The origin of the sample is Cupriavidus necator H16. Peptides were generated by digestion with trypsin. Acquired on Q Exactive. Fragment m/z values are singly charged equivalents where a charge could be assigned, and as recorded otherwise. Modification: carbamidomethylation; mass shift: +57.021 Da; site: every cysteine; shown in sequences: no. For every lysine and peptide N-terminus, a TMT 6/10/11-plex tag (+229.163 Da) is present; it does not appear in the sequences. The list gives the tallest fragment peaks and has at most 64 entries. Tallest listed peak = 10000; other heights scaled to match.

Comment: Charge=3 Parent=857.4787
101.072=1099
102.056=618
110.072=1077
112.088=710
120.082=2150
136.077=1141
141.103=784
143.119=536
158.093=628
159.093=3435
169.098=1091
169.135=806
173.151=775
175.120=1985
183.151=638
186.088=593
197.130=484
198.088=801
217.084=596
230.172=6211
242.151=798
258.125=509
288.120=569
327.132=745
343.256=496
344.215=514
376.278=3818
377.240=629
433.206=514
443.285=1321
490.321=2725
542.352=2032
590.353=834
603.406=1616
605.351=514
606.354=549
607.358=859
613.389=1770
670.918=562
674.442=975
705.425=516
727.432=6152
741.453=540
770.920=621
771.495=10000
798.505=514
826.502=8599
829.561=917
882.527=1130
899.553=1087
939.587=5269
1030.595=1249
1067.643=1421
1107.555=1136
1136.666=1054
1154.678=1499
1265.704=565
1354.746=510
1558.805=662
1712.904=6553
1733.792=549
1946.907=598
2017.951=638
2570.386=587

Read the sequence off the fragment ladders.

The precursor's neutral mass is 2569.414 Da, given m/z 857.4787 and charge 3+.

y ladder as read from the C-terminus, with water plus a proton (19.018) as the base:
y1 376.278: +357.260 = K(+229.16)
y2 490.321: +114.043 = N
y3 603.406: +113.085 = L/I
y4 674.442: +71.036 = A
y5 771.495: +97.053 = P
y6 899.553: +128.058 = Q
y7 1030.595: +131.042 = M
MH+ - last y ion: 1539.83 = residues left unassigned

b ions, from the N-terminus, starting at a proton (1.007):
b1 344.215: +343.208 = N with the terminal +229.16
b2 443.285: +99.070 = V
b3 542.352: +99.067 = V
b4 613.389: +71.037 = A
b5 727.432: +114.043 = N
b6 826.502: +99.070 = V
b7 939.587: +113.085 = L/I
b8 1067.643: +128.056 = Q
b9 1154.678: +87.035 = S
b11 1354.746: +200.068 = a mass that would fit A + E

b 1354.746 plus y 1030.595 differs from the neutral mass plus two protons by 186.09 = W

Combined: NVVANVLQS(200.068 Da)WMQPALNK. These steps give only the mass of each gap. L is written for L/I.

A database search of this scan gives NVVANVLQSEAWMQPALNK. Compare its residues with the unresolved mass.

Gap 200.068 -> EA (200.080)
Total: 2569.409 Da calculated, 2569.414 Da from the precursor.

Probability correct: 0.99
Assignments:
m/z 376.278: y1
m/z 490.321: y2
m/z 603.406: y3
m/z 674.442: y4
m/z 771.495: y5
m/z 899.553: y6
m/z 1030.595: y7
m/z 344.215: b1
m/z 443.285: b2
m/z 542.352: b3
m/z 613.389: b4
m/z 727.432: b5
m/z 826.502: b6
m/z 939.587: b7
m/z 1067.643: b8
m/z 1154.678: b9
m/z 1354.746: b11
m/z 882.527: y6-NH3
m/z 1136.666: b9-H2O
m/z 1265.704: b10-H2O
m/z 798.505: a6
m/z 141.103: internal-PA-CO
m/z 158.093: internal-AN-CO
m/z 169.098: internal-PA
m/z 186.088: internal-AN
m/z 217.084: internal-SE
m/z 242.151: internal-LQ
m/z 258.125: internal-AW
m/z 288.120: internal-SEA
m/z 101.072: imm Q
m/z 102.056: imm E
m/z 159.093: imm W
m/z 230.172: intact tag